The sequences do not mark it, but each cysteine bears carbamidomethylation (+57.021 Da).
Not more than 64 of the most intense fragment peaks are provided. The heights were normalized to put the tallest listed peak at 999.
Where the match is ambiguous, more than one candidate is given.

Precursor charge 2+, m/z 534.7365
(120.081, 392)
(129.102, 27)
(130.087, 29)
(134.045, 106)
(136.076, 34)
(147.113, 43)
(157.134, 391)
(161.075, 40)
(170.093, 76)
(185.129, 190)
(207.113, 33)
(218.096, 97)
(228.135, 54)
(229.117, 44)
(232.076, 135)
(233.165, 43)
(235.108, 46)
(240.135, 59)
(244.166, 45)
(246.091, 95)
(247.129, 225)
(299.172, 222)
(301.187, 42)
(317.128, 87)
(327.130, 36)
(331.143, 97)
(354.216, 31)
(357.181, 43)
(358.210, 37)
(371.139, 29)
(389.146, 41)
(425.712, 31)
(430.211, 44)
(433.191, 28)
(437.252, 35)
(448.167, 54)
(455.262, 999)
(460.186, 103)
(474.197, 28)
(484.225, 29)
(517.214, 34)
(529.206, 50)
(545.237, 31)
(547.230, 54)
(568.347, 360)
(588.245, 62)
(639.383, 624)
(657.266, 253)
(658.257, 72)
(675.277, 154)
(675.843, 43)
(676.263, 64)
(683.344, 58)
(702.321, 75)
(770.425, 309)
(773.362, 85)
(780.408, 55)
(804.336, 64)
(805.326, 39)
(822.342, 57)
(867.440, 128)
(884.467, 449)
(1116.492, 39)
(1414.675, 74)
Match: ACVEQSFID
Match probability: 99%
Modified residues: only the fixed ones
Chemical formula: C45H69N11O17S
Monoisotopic mass: 1067.4594 Da
Explained intensity: 24%
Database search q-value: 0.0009
Protein: E2 ubiquitin-conjugating enzyme (LOC118278239, A0A2H1WF97)
Location: 143-151
Taxon: Spodoptera frugiperda
Order taken from the database: A1-C2
Fragment assignments: 134.045 y1, 247.129 y2, 232.076 b2, 331.143 b3, 460.186 b4, 588.245 b5, 675.277 b6, 822.342 b7, 229.117 y2-H2O, 657.266 b6-H2O, 658.257 b6-NH3, 804.336 b7-H2O, 805.326 b7-NH3, 120.081 F immonium

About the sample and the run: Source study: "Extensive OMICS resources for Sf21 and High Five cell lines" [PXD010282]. The study covers Spodoptera frugiperda and Trichoplusia ni. Sample conditions: strain: High Five; material: cells; extract: tryptic peptides, high pH reversed-phase prefractionated; method: MaxQuant Andromeda peak list, HCD FTMS. The proteins had been digested by trypsin. Fragment peaks have been charge-reduced to 1+ wherever their charge could be determined.